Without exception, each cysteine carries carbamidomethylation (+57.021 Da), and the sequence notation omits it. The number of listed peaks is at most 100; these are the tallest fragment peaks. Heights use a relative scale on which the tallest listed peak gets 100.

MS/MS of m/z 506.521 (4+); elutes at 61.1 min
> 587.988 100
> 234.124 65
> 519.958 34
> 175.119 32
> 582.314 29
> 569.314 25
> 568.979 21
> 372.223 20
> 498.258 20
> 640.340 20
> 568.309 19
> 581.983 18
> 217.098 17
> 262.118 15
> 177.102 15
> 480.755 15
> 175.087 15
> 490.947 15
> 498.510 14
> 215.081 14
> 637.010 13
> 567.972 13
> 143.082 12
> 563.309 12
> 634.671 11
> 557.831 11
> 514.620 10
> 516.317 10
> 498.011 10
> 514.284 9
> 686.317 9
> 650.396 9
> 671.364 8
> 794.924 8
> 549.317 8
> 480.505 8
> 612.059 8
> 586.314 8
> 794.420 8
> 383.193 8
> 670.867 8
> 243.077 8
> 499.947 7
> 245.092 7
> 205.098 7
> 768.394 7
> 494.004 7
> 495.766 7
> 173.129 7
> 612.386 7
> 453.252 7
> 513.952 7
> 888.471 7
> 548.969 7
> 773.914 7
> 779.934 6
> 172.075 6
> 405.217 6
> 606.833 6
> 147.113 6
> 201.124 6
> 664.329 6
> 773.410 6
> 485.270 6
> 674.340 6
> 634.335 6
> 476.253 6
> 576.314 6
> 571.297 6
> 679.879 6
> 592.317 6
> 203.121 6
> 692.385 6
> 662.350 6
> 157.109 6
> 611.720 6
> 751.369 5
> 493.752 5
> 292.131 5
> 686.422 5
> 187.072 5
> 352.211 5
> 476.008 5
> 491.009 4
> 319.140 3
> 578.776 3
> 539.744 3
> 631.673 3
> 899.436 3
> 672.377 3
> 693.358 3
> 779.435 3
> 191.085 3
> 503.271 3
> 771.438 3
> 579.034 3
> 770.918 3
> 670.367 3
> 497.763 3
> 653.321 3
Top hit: NFGFSLQDALSRARERR - 99%
PTMs: none | Backbone bonds with an ion: 8 of 16 | Protein: Mediator of DNA damage checkpoint protein 1 (MDC1, Q14676) | Location: 1978-1994 | Species: Homo sapiens | Observed mass: 2022.055 Da
Ion assignments: 157.109 y_1-H2O, 175.119 y_1, 234.124 a_2, 245.092 b_2-NH3, 262.118 b_2, 292.131 internal GFS, 319.140 b_3, 372.223 y_9+++, 453.252 y_11+++, 476.253 internal FSLQ, 490.947 y_12+++, 519.958 y_13+++, 549.317 y_9-NH3++, 557.831 y_9++, 568.979 y_14+++, 569.314 y_14+++ isotope, 587.988 y_15+++, 606.833 y_10-NH3++, 637.010 y_16+++, 670.867 y_11-NH3++, 671.364 y_11-NH3++ isotope, 770.918 y_13-NH3++, 779.435 y_13++

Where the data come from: Species sampled: Homo sapiens. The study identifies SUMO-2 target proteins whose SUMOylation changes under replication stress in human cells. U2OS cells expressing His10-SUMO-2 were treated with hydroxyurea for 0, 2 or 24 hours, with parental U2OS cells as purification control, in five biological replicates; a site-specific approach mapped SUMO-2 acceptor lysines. Experimental condition: strain: U2OS; treatment: hydroxyurea; time: 24 h; extract: His10-SUMO-2 conjugate purification (denaturing). For digestion, trypsin was used. Note that fragmentation was by HCD.